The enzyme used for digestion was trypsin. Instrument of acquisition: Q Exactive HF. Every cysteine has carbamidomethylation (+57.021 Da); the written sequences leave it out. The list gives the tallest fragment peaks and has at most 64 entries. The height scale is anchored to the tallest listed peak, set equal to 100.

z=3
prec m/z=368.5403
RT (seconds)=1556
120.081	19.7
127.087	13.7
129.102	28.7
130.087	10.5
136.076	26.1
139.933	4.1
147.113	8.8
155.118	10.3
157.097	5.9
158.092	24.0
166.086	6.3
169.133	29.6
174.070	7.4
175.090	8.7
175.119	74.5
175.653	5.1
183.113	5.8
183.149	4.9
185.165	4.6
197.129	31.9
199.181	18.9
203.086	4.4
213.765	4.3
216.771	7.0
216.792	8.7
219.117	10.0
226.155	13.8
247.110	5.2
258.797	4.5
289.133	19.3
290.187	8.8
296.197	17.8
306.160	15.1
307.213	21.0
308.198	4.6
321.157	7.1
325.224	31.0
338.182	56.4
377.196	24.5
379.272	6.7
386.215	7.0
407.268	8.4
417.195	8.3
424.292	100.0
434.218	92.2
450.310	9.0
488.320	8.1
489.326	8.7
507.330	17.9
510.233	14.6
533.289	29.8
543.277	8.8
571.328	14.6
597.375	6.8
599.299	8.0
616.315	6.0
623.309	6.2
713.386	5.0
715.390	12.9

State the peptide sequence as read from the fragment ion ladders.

The precursor at m/z 368.5403 with charge 3+ has a neutral mass of 1102.599 Da.

y ladder from the C-terminus, baseline water + proton = 19.018:
y1 175.119: +156.101 = R
y2 306.160: +131.041 = M
y3 377.196: +71.036 = A
y4 434.218: +57.022 = G
y5 533.289: +99.071 = V
Interval from the last y ion to the full peptide (MH+): 570.32 = a gap of unknown composition

Series: b; read from: N-terminus; start: a proton (1.007):
b2 226.155: +225.148 = a gap that fits K + P (order open)
b3 325.224: +99.069 = V
b4 424.292: +99.068 = V
b5 571.328: +147.036 = M(+15.99)

What the steps support is [gap 225.148]VVM(ox)VGAMR; they leave the rest open.

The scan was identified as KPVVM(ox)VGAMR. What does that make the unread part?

KP accounts for the 225.148 gap (calc. 225.148).
The whole peptide comes to 1102.599 Da, against 1102.599 measured.

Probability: 99%
Annotated peaks:
129.102: internal VG-28
157.097: internal VG
158.092: y1-17
169.133: internal PV-28
175.090: internal AM-28
175.119: y1
197.129: internal PV
203.086: internal AM
219.117: internal VM(ox)-28
226.155: b2
247.110: internal VM(ox)
289.133: y2-17
296.197: internal PVV
306.160: y2
307.213: b3-18
308.198: b3-17
325.224: b3
377.196: y3
407.268: b4-17
417.195: y4-17
424.292: b4
434.218: y4
507.330: b5-64
533.289: y5
571.328: b5
715.390: y7-64